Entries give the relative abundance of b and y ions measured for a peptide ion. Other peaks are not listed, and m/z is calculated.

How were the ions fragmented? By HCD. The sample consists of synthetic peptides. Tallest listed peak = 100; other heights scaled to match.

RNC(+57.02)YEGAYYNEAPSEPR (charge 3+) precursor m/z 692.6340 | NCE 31
175.119 = 5% [y(1)]
216.095 = 3% [b(3)++]
272.172 = 27% [y(2)]
293.153 = 23% [y(5)++]
328.672 = 3% [y(6)++]
362.148 = 3% [b(5)++]
390.658 = 4% [b(6)++]
426.177 = 4% [b(7)++]
431.182 = 2% [b(3)]
488.246 = 7% [y(4)]
507.709 = 6% [b(8)++]
585.299 = 100% [y(5)]
589.240 = 3% [b(9)++]
656.336 = 37% [y(6)]
710.783 = 20% [b(11)++]
723.288 = 7% [b(5)]
780.309 = 9% [b(6)]
785.379 = 18% [y(7)]
823.360 = 5% [y(14)++]
851.346 = 45% [b(7)]
899.422 = 22% [y(8)]
1014.410 = 49% [b(8)]
1062.485 = 10% [y(9)]
1177.473 = 13% [b(9)]
1491.596 = 3% [b(12)]

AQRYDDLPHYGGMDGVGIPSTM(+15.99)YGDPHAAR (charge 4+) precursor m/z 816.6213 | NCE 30
175.119 = 8% [y(1)]
200.103 = 1% [b(2)]
227.630 = 3% [y(4)++]
246.156 = 5% [y(2)]
276.156 = 18% [y(5)++]
317.193 = 10% [y(3)]
356.204 = 2% [b(3)]
362.180 = 1% [y(7)++]
431.706 = 2% [b(7)++]
443.712 = 6% [y(8)++]
454.252 = 3% [y(4)]
480.233 = 3% [b(8)++]
517.230 = 5% [y(9)++]
540.568 = 2% [b(14)+++]
548.762 = 17% [b(9)++]
551.305 = 91% [y(5)]
567.753 = 9% [y(10)++]
611.269 = 3% [y(11)++]
630.294 = 6% [b(10)++]
634.294 = 8% [b(5)]
649.300 = 1% [b(18)+++]
658.805 = 6% [b(11)++]
659.796 = 67% [y(12)++]
666.332 = 6% [y(6)]
687.315 = 10% [b(12)++]
716.338 = 2% [y(13)++]
723.353 = 23% [y(7)]
749.321 = 25% [b(6)]
752.836 = 6% [b(13)++]
801.360 = 2% [y(23)+++]
810.349 = 16% [b(14)++]
838.860 = 39% [b(15)++]
862.405 = 24% [b(7)]
886.417 = 22% [y(8)]
888.394 = 20% [b(16)++]
916.905 = 100% [b(17)++]
959.458 = 18% [b(8)]
973.447 = 35% [b(18)++]
974.438 = 26% [y(19)++]
1033.452 = 6% [y(9)]
1084.480 = 7% [y(21)++]
1096.517 = 9% [b(9)]
1134.500 = 3% [y(10)]
1221.532 = 6% [y(11)]
1259.580 = 5% [b(10)]
1318.584 = 20% [y(12)]

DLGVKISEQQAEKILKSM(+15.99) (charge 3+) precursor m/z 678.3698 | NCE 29
166.053 = 100% [y(1)]
229.118 = 14% [b(2)]
253.085 = 19% [y(2)]
286.140 = 29% [b(3)]
357.213 = 12% [b(7)++]
368.225 = 6% [y(6)++]
381.180 = 12% [y(3)]
385.208 = 12% [b(4)]
468.265 = 4% [y(8)++]
485.764 = 4% [b(9)++]
494.264 = 15% [y(4)]
532.294 = 4% [y(9)++]
549.793 = 8% [b(10)++]
585.312 = 5% [b(11)++]
596.324 = 6% [y(10)++]
626.387 = 7% [b(6)]
704.361 = 24% [y(12)++]
713.419 = 5% [b(7)]
735.443 = 12% [y(6)]
760.903 = 29% [y(13)++]
770.422 = 5% [b(14)++]
824.951 = 40% [y(14)++]
826.965 = 6% [b(15)++]
842.462 = 8% [b(8)]
864.486 = 8% [y(7)]
891.012 = 7% [b(16)++]
902.995 = 16% [y(16)++]
934.528 = 5% [b(17)++]
935.523 = 11% [y(8)]
970.520 = 7% [b(9)]

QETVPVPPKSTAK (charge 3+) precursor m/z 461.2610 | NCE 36
147.113 = 14% [y(1)]
218.150 = 3% [y(2)]
258.108 = 7% [b(2)]
316.192 = 9% [y(6)++]
319.198 = 3% [y(3)]
359.156 = 6% [b(3)]
364.719 = 57% [y(7)++]
406.230 = 15% [y(4)]
458.225 = 12% [b(4)]
462.779 = 1% [y(9)++]
534.325 = 7% [y(5)]
555.277 = 2% [b(5)]
631.377 = 55% [y(6)]
728.430 = 100% [y(7)]
827.499 = 2% [y(8)]
924.551 = 4% [y(9)]

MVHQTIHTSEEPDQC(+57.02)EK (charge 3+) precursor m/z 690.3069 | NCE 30
147.113 = 16% [y(1)]
231.116 = 14% [b(2)]
368.175 = 49% [b(3)]
388.666 = 19% [y(6)++]
424.216 = 44% [b(7)++]
436.186 = 11% [y(3)]
474.740 = 34% [b(8)++]
496.234 = 12% [b(4)]
518.256 = 20% [b(9)++]
564.245 = 23% [y(4)]
582.777 = 24% [b(10)++]
647.298 = 79% [b(11)++]
679.272 = 35% [y(5)]
680.278 = 40% [y(11)++]
710.365 = 16% [b(6)]
753.338 = 21% [b(13)++]
776.324 = 100% [y(6)]
787.344 = 23% [y(13)++]
817.367 = 13% [b(14)++]
851.373 = 41% [y(14)++]
905.367 = 23% [y(7)]
919.902 = 86% [y(15)++]
969.437 = 17% [y(16)++]
1034.410 = 18% [y(8)]
1121.442 = 37% [y(9)]
1222.489 = 24% [y(10)]

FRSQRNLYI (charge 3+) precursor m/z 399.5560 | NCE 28
132.102 = 31% [y(1)]
295.165 = 4% [y(2)]
304.177 = 1% [b(2)]
338.188 = 8% [b(5)++]
391.209 = 1% [b(3)]
395.209 = 91% [b(6)++]
403.730 = 1% [y(6)++]
451.751 = 100% [b(7)++]
533.283 = 73% [b(8)++]
902.495 = 3% [b(7)]

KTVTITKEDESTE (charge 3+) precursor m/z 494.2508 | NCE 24
148.060 = 100% [y(1)]
230.150 = 3% [b(2)]
249.108 = 28% [y(2)]
329.218 = 7% [b(3)]
336.140 = 2% [y(3)]
430.266 = 8% [b(4)]
451.271 = 1% [b(8)++]
508.785 = 5% [b(9)++]
543.350 = 22% [b(5)]
573.306 = 16% [b(10)++]
616.822 = 30% [b(11)++]
644.398 = 8% [b(6)]
667.346 = 44% [b(12)++]
837.347 = 1% [y(7)]
938.395 = 2% [y(8)]

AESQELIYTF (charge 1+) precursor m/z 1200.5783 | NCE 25
201.087 = 5% [b(2)]
267.134 = 3% [y(2)]
288.119 = 3% [b(3)]
416.178 = 7% [b(4)]
545.220 = 31% [b(5)]
656.365 = 3% [y(5)]
658.304 = 100% [b(6)]
771.388 = 76% [b(7)]
785.408 = 1% [y(6)]
913.467 = 1% [y(7)]
934.452 = 30% [b(8)]
1035.499 = 15% [b(9)]

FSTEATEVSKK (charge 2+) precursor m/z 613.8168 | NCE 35
147.113 = 32% [y(1)]
235.108 = 42% [b(2)]
275.208 = 12% [y(2)]
362.240 = 34% [y(3)]
446.243 = 8% [y(8)++]
461.308 = 17% [y(4)]
496.767 = 43% [y(9)++]
540.283 = 35% [y(10)++]
590.351 = 21% [y(5)]
637.283 = 6% [b(6)]
691.398 = 53% [y(6)]
762.436 = 100% [y(7)]
891.478 = 56% [y(8)]
992.526 = 68% [y(9)]
1079.558 = 41% [y(10)]

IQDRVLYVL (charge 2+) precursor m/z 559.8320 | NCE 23
132.102 = 21% [y(1)]
231.170 = 37% [y(2)]
242.150 = 6% [b(2)]
306.677 = 1% [b(5)++]
357.177 = 1% [b(3)]
363.219 = 5% [b(6)++]
394.234 = 7% [y(3)]
444.751 = 62% [b(7)++]
494.285 = 49% [b(8)++]
503.290 = 1% [y(8)++]
507.318 = 1% [y(4)]
513.278 = 2% [b(4)]
606.386 = 1% [y(5)]
612.346 = 6% [b(5)]
725.430 = 31% [b(6)]
762.487 = 1% [y(6)]
877.514 = 12% [y(7)]
888.494 = 100% [b(7)]
987.562 = 37% [b(8)]
1005.573 = 3% [y(8)]

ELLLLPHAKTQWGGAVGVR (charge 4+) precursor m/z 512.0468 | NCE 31
175.119 = 19% [y(1)]
215.642 = 1% [y(4)++]
243.134 = 11% [b(2)]
274.187 = 1% [y(2)]
331.209 = 27% [y(3)]
401.222 = 2% [y(8)++]
430.277 = 18% [y(4)]
456.249 = 50% [y(13)+++]
488.600 = 100% [y(14)+++]
501.314 = 7% [y(5)]
526.295 = 23% [y(15)+++]
558.336 = 24% [y(6)]
563.990 = 10% [y(16)+++]
572.326 = 2% [b(16)+++]
579.823 = 6% [y(11)++]
601.684 = 3% [y(17)+++]
615.341 = 65% [y(12)++]
615.357 = 65% [y(7)]
683.871 = 31% [y(13)++]
732.397 = 78% [y(14)++]
788.939 = 7% [y(15)++]
801.437 = 23% [y(8)]
929.495 = 2% [y(9)]
1030.543 = 6% [y(10)]
1158.638 = 3% [y(11)]
1229.675 = 2% [y(12)]

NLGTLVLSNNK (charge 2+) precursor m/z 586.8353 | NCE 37
147.113 = 8% [y(1)]
228.134 = 100% [b(2)]
261.156 = 28% [y(2)]
285.156 = 19% [b(3)]
375.199 = 37% [y(3)]
386.203 = 11% [b(4)]
462.231 = 97% [y(4)]
499.287 = 3% [b(5)]
575.315 = 90% [y(5)]
598.356 = 1% [b(6)]
674.383 = 59% [y(6)]
787.467 = 28% [y(7)]
888.515 = 13% [y(8)]
945.536 = 59% [y(9)]
1058.620 = 1% [y(10)]

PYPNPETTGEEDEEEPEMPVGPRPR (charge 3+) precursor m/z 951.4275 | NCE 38
175.119 = 66% [y(1)]
261.123 = 46% [b(2)]
272.172 = 25% [y(2)]
568.306 = 82% [y(10)++]
582.347 = 25% [y(5)]
761.870 = 81% [y(13)++]
778.468 = 49% [y(7)]
976.936 = 38% [y(17)++]
1027.460 = 56% [y(18)++]
1135.604 = 73% [y(10)]
1142.505 = 26% [y(20)++]
1191.032 = 100% [y(21)++]
1296.580 = 32% [y(23)++]